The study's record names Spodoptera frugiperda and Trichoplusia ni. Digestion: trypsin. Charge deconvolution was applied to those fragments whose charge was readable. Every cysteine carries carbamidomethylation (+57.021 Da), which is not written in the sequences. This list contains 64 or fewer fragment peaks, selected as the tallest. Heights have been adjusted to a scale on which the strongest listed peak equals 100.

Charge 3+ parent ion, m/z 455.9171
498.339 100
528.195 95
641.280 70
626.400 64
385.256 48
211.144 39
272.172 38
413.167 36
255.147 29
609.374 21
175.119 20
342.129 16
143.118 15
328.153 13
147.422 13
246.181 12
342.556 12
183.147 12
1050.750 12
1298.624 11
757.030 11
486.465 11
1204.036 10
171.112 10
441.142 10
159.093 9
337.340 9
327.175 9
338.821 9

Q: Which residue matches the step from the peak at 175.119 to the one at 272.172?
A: Delta = 97.053; match: proline (P) (residue mass 97.053).

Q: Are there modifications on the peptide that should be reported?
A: No.

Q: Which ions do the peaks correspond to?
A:
y1: 175.119
y2: 272.172
y3: 385.256
y4: 498.339
y5: 626.400
b3: 342.129
b4: 413.167
b5: 528.195
b6: 641.280
y2-NH3: 255.147
y5-NH3: 609.374
int. LP-CO: 183.147
int. LP: 211.144

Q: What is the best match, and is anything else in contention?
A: DPEADIVQLLPR (prob. 0.99)

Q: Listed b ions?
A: b3, b4, b5 and b6.

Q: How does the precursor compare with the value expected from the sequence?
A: The mass error is -0.4 ppm, as the calculated m/z is 455.9173.

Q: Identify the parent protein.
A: Ankyrin repeat domain-containing protein 17 isoform X1 (LOC118270146, A0A9R0ECA8, Spodoptera frugiperda), residues 1960 to 1971; the same sequence is also encoded elsewhere (other genes: 2).